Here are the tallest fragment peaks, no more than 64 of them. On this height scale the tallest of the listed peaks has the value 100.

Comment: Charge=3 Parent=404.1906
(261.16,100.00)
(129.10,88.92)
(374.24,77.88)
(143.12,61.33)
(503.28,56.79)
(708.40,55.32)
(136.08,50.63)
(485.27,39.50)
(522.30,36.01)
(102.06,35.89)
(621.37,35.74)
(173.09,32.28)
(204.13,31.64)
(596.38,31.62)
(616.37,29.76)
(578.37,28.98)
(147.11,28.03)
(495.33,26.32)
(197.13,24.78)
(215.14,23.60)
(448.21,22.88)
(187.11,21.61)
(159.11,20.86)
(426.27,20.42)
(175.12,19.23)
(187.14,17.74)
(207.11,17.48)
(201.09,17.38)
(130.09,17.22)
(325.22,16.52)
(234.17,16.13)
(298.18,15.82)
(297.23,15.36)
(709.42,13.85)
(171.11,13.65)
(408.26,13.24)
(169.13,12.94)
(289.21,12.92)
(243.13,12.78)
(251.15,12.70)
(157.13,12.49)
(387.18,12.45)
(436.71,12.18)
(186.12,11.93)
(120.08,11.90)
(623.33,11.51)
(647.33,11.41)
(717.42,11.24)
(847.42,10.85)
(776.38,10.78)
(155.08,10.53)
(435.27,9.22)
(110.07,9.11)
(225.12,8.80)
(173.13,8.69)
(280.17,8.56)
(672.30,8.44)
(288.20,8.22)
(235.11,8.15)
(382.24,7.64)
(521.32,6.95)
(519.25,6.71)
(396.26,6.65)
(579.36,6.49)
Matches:
1. AEYAEFLHCK 90%
Modified residues: none
Calculated mass: 1209.5488 Da
Error: +0.9 ppm
Explained intensity: 23%
Bonds covered: 6 of 9
Order not shown by the fragments: A1-E2, F6-L7, H8-C9
Labelled peaks: 102.06 = immonium E, 110.07 = immonium H, 120.08 = immonium F, 129.10 = y1-H2O, 130.09 = y1-NH3, 136.08 = immonium Y, 147.11 = y1, 173.09 = a2, 201.09 = b2, 387.18 = y3, 647.33 = y5, 776.38 = y6, 847.42 = y7

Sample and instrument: The biological material was derived from Homo sapiens. The sample: material: brain tissue; clinical group: idiopathic Parkinson's disease. The protein sample was treated with trypsin for digestion. The instrument in this experiment was Q Exactive HF; ions were fragmented by HCD.